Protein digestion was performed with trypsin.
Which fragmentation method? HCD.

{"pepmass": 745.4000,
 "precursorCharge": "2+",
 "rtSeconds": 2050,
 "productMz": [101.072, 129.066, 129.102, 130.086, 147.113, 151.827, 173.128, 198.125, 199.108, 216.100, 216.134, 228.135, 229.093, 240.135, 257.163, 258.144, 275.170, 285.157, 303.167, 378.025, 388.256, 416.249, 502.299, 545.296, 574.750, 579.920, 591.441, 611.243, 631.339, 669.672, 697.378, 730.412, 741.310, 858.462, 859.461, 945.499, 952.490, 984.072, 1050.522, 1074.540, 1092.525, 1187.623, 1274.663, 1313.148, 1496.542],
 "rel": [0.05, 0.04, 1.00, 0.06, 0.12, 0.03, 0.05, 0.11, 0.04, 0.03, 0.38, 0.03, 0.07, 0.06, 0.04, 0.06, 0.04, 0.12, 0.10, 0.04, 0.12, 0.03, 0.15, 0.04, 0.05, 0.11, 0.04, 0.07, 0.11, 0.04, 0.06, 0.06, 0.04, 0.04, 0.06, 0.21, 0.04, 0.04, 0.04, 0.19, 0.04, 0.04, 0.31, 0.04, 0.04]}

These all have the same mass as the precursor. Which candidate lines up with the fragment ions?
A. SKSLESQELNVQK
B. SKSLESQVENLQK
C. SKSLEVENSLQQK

Candidate B.

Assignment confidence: 99%
Fragment matches:
101.07	imm Q
129.10	y1-H2O
130.09	y1-NH3
147.11	y1
198.13	b2-H2O
199.11	b2-NH3
216.10	SQ internal
216.13	b2
228.14	QV internal
257.16	y2-H2O
258.14	y2-NH3
275.17	y2
285.16	b3-H2O
303.17	b3
388.26	y3
416.25	b4
502.30	y4
545.30	b5
631.34	y5
730.41	y6
858.46	y7
859.46	b8
945.50	y8
1074.54	y9
1187.62	y10
1274.66	y11